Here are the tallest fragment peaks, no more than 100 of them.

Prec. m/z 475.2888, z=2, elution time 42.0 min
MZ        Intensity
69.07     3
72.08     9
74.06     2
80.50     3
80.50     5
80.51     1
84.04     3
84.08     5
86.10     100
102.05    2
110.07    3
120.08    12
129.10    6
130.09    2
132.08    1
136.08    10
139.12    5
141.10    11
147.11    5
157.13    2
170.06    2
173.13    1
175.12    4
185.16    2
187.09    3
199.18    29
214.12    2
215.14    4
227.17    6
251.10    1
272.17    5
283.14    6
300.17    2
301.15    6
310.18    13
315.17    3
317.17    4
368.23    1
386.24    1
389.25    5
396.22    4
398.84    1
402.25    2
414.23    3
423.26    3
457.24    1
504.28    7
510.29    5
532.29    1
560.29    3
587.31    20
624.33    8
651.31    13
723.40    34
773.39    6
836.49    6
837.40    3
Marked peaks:
| m/z | ion |
|---|---|
| 147.11 | y1 +K |
| 310.18 | y2 +Y |
| 423.26 | y3 +L |
| 510.29 | y4 +S |
| 624.33 | y5 +N |
| 723.40 | y6 +V |
| 836.49 | y7 +I |
| 227.17 | b2 +II |
| 129.10 | y1-H2O |
| 130.09 | y1-NH3 |
| 199.18 | a2 |
| 214.12 | internal-VN |
| 283.14 | internal-VNS-H2O |
| 301.15 | internal-VNS |
| 315.17 | internal-NSL |
| 414.23 | internal-IVNS |
| 72.08 | imm(V) |
| 84.08 | imm(K-NH3) |
| 86.10 | imm(L/I) |
| 136.08 | imm(Y) |
Possible identities:
* IIVNSLYK [99%]
Modified residues: none | Chemical formula: C45H76N10O12 | Monoisotopic mass: 948.5644 Da | Precursor error: -1.4 ppm | Bond coverage: 7 of 7 | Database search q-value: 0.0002 | Precursor neutral mass: 948.563 Da | Stretches of unproven order: none

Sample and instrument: The sample was sourced from Schistosoma mansoni. The sample: material: esophageal fragment of adult worm; time: adult, 45 days after mouse infection. Proteolytic enzyme: trypsin. Run on Q Exactive HF.